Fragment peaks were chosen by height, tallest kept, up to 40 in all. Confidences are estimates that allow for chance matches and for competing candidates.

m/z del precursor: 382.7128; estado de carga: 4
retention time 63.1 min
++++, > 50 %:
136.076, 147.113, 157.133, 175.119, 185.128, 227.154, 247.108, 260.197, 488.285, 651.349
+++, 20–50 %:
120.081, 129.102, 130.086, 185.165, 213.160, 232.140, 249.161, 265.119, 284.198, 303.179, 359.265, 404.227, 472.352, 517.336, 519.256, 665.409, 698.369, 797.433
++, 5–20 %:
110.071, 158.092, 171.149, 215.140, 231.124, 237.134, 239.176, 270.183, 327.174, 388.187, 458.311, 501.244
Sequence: AKHFDVVIVDTAGR
Conf.: 0.99
Other possibilities: none close
PTMs: none
Formula: C68H110N20O20
Calculated mass: 1526.8205 Da
Mass error: +1.0 ppm
Share of listed intensity explained: 20%
Peak identities:
* 175.119 = y1+
* 232.140 = y2+
* 303.179 = y3+
* 404.227 = y4+
* 519.256 = y5+
* 698.369 = b6+
* 797.433 = b7+
* 158.092 = y1-NH3+
* 501.244 = y5-H2O+
* 110.071 = H immonium
* 120.081 = F immonium

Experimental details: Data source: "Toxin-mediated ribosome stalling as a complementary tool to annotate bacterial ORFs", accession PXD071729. Source species: Mycobacterium tuberculosis H37Rv. Digestion: trypsin. The mass spectrometer was Orbitrap Eclipse.